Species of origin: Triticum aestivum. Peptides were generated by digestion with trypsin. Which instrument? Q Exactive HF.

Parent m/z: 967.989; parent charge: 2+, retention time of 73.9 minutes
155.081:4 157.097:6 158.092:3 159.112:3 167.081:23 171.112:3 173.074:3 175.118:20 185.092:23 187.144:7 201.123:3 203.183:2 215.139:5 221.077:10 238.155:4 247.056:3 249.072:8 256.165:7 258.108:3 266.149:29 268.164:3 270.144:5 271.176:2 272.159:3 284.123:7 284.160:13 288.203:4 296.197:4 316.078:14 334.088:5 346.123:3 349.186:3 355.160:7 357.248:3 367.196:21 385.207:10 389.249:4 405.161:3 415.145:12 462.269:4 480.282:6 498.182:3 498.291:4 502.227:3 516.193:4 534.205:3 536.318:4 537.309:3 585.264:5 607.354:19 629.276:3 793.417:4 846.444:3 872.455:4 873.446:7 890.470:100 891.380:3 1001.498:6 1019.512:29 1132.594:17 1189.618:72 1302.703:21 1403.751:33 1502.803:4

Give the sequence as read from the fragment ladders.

The precursor appears at m/z 967.989 with charge 2+; its neutral mass is 1933.963 Da.

Reading from the C-terminal end, the y series starts at water plus a proton (19.018):
y1 175.118: +156.100 = R
y2 288.203: +113.085 = L/I
y3 389.249: +101.046 = T
y4 536.318: +147.069 = F
y5 607.354: +71.036 = A
y? 793.417: +186.063 = a gap that could be W, or A + D, or E + G
y? 890.470: +97.053 = P
y? 1019.512: +129.042 = E
y? 1132.594: +113.082 = L/I
y? 1189.618: +57.024 = G
y? 1302.703: +113.085 = L/I
y? 1403.751: +101.048 = T
Taking the last y ion from MH+ leaves 531.22 = a gap (residues unknown)

Start at 1.007 (a proton) and follow the b series from the N-terminus:
b2 249.072: +248.065 = a gap that could be C(+45.99) + V, or M(+15.99) + T
b3 346.123: +97.051 = P

b 346.123 plus y 1403.751 differs from the neutral mass plus two protons by 186.10 = a gap that could be S + V

Reading, N- to C-terminus: [248.065 Da]P[186.10 Da]TLGLEP[186.063 Da]AFTLR (unresolved stretches are given as masses). L = Leu or Ile.

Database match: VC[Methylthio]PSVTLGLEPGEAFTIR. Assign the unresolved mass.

248.065 Da is VC[Methylthio], whose residues add up to 248.065.
186.10 Da is SV, whose residues add up to 186.100.
186.063 Da is GE, whose residues add up to 186.064.
Peptide mass: 1933.964 Da (calculated).

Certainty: 0.99
Peak assignments: 155.081 int. PG | 157.097 int. PS-CO | 158.092 y1-NH3 | 167.081 int. PS-H2O | 171.112 int. LG | 175.118 y1 | 185.092 int. PS | 187.144 int. TL-CO | 201.123 int. VT | 215.139 int. TL | 221.077 a2 | 247.056 int. C[Methylthio]P | 249.072 b2 | 258.108 int. GEA | 266.149 int. PSV-H2O | 271.176 y2-NH3 | 272.159 int. TLG | 284.123 int. EPG | 284.160 int. PSV | 288.203 y2 | 316.078 int. C[Methylthio]PS-H2O | 334.088 int. C[Methylthio]PS | 346.123 b3 | 355.160 int. PGEA | 385.207 int. PSVT | 389.249 y3 | 415.145 b4-H2O | 498.291 int. PSVTL | 502.227 int. PGEAF | 536.318 y4 | 607.354 y5 | 793.417 y7 | 872.455 y8-H2O | 873.446 y8-NH3 | 890.470 y8 | 1001.498 y9-H2O | 1019.512 y9 | 1132.594 y10 | 1189.618 y11 | 1302.703 y12 | 1403.751 y13